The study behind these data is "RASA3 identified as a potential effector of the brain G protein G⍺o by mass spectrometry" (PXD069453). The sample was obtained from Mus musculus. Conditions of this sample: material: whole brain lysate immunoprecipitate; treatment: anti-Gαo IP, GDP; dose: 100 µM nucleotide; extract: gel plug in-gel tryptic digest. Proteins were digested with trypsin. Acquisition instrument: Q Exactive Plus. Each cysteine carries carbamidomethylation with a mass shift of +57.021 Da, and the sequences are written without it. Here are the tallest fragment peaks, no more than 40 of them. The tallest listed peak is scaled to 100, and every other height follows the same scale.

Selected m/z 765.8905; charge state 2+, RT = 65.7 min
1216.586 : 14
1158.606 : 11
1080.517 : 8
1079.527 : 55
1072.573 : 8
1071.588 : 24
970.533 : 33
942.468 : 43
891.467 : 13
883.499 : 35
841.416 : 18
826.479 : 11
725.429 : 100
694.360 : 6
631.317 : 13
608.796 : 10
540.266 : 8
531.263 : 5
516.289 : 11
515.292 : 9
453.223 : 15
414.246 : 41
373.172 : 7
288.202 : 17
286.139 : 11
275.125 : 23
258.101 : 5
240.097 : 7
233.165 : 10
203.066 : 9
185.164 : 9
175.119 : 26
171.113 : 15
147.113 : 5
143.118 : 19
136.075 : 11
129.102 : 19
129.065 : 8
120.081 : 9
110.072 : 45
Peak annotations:
mz,ion
175.119,y1
414.246,y4
515.292,y5
725.429,y7
826.479,y8
883.499,y9
970.533,y10
1158.606,y12
171.113,b2
286.139,b3
373.172,b4
143.118,a2
203.066,internal-DS
Leading candidate: GLDSSTSGTPLTPAAR [confident, 99%]
Chemical formula: C63H107N19O25
Monoisotopic mass: 1529.7686 Da
Matched intensity: 44%
Bond coverage: 10 of 15
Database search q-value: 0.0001
Protein: Nuclear distribution protein nudE homolog 1 (Nde1, Q9CZA6)
Position in protein: 235-250